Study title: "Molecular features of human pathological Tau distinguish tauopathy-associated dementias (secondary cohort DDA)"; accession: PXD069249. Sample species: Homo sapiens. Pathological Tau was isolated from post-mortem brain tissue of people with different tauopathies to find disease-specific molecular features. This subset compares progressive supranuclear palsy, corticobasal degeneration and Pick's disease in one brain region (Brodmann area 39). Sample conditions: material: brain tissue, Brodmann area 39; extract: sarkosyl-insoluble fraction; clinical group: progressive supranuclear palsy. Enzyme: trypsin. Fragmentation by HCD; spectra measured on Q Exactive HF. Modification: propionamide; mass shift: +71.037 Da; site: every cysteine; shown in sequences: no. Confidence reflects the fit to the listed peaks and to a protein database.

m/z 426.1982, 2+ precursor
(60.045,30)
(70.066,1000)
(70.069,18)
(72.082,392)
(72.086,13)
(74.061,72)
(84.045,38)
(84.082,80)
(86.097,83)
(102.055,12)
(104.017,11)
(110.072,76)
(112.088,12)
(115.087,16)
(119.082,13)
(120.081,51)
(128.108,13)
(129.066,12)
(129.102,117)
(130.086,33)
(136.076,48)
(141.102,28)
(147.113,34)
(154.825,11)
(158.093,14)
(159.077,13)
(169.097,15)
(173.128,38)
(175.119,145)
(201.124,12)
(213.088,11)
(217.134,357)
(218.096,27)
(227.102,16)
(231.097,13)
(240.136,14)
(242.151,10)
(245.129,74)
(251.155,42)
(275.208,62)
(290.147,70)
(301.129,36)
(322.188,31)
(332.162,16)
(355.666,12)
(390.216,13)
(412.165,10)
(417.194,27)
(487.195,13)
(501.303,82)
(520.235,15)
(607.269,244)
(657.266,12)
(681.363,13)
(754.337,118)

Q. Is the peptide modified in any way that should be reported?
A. Modifications to report: none.

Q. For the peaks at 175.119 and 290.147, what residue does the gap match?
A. The two peaks differ by 115.028; this matches aspartate (D), residue mass 115.027.

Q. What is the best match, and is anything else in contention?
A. PFSTEDR
Match confidence: 0.95

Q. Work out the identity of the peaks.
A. 60.045 [S immonium], 70.066 [P immonium], 74.061 [T immonium], 84.045 [E-H2O immonium], 102.055 [E immonium], 112.088 [R-NH3 immonium], 120.081 [F immonium], 158.093 [y1-NH3], 175.119 [y1], 213.088 [internal TE-H2O], 217.134 [a2], 231.097 [internal TE], 245.129 [b2], 290.147 [y2], 332.162 [b3], 417.194 [precursor-H2O^2], 520.235 [y4], 607.269 [y5], 754.337 [y6]

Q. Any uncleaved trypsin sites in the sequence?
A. Zero.

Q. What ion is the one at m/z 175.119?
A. m/z 175.119: y1, the last residue (R), charge 1+.

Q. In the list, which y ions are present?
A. y1, y2, y4, y5 and y6.

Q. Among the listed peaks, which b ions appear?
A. b2 and b3.